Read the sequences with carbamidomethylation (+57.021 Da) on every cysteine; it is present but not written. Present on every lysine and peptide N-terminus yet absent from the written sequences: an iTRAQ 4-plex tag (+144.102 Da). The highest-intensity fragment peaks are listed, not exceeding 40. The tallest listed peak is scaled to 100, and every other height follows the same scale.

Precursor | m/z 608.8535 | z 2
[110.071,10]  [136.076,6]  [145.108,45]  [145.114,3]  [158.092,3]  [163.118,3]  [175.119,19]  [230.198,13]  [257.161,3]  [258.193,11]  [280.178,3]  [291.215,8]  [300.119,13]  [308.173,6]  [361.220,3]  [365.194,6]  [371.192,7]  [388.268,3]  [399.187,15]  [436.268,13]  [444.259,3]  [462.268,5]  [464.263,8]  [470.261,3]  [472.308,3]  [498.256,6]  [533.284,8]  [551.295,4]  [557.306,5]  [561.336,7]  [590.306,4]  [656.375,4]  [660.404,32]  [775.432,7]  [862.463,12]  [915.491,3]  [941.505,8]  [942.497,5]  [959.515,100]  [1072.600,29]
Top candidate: LPSDVVTSVR (99%)
Mods: only the fixed ones
Molecular formula: C50[13C]3H93N14[15N]O17
Monoisotopic mass: 1215.6945 Da
Error: -1.7 ppm
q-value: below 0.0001
Source protein: Ornithine aminotransferase, mitochondrial (Oat, P29758)
Species: Mus musculus
Residues the ladder does not order: S8-V9
Interpreted peaks: 145.108 is intact tag | 158.092 is y1-NH3 | 175.119 is y1 | 230.198 is a1 | 257.161 is y2-NH3 | 258.193 is b1 | 300.119 is int. PSD | 361.220 is y3 | 399.187 is int. PSDV | 444.259 is y4-H2O | 462.268 is y4 | 498.256 is int. PSDVV | 557.306 is b4 | 561.336 is y5 | 656.375 is b5 | 660.404 is y6 | 775.432 is y7 | 862.463 is y8 | 941.505 is y9-H2O | 942.497 is y9-NH3 | 959.515 is y9

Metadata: The sample is from Mus musculus. The sample: material: sperm; itraq mix: Cmtm4 knockout and wild type. The proteins had been digested by trypsin. Instrument used: Q Exactive.